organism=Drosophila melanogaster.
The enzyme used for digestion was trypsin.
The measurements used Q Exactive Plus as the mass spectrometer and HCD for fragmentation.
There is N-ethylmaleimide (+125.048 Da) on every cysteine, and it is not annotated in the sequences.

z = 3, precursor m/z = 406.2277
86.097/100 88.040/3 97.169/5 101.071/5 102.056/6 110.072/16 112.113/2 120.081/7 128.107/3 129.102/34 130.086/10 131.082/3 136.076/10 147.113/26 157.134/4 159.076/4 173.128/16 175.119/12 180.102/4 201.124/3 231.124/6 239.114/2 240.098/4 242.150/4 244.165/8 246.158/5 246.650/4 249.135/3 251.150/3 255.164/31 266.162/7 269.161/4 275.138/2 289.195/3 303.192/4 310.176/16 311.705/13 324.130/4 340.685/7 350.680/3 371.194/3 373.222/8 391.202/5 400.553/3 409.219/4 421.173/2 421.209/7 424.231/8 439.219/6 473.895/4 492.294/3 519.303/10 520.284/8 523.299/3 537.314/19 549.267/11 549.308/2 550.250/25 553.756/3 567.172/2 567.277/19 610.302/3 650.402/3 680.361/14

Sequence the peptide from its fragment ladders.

The precursor m/z of 406.2277 at charge 3+ translates to a neutral mass of 1215.661 Da.

The y ladder begins at 19.018 (water plus a proton) and is read from the C-terminus:
y1 147.113: +128.095 = K
y2 310.176: +163.063 = Y
y3 439.219: +129.043 = E
y4 567.277: +128.058 = Q
y5 680.361: +113.084 = L/I
Step from the final y ion to the whole peptide (MH+): 536.31 = an unread stretch

b ladder as read from the N-terminus, with a proton (1.007) as the base:
b2 266.162: +265.155 = a gap that may be H + K (this step gives no order)
b4 424.231: +158.069 = a gap that may be A + S, or G + T (this step gives no order)
b5 537.314: +113.083 = L/I
b6 650.402: +113.088 = L/I

Together the steps give (265.155 Da)(158.069 Da)LLQEYK, with each open stretch written as its mass. L stands for leucine or isoleucine, which have the same mass.

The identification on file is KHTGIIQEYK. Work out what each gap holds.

KH accounts for the 265.155 gap (calc. 265.154).
TG accounts for the 158.069 gap (calc. 158.069).
Calculated mass 1215.661 Da; observed 1215.661 Da.

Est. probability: 99%
Identified fragments:
* 86.10 = imm L/I
* 101.07 = imm Q
* 102.06 = imm E
* 110.07 = imm H
* 129.10 = y1-H2O+
* 130.09 = y1-NH3+
* 131.08 = int(TG-CO)
* 136.08 = imm Y
* 147.11 = y1+
* 159.08 = int(TG)
* 239.11 = int(HT)
* 242.15 = int(IQ)
* 249.14 = b2-NH3+
* 266.16 = b2+
* 269.16 = b5++
* 275.14 = y4-H2O++
* 310.18 = y2+
* 340.69 = y5++
* 371.19 = int(IQE)
* 400.55 = parent-NH3+++
* 409.22 = int(HTGI)
* 421.17 = int(QEY)
* 421.21 = y3-H2O+
* 424.23 = b4+
* 439.22 = y3+
* 519.30 = b5-H2O+
* 520.28 = b5-NH3+
* 537.31 = b5+
* 549.27 = y4-H2O+
* 550.25 = y4-NH3+
* 567.28 = y4+
* 650.40 = b6+
* 680.36 = y5+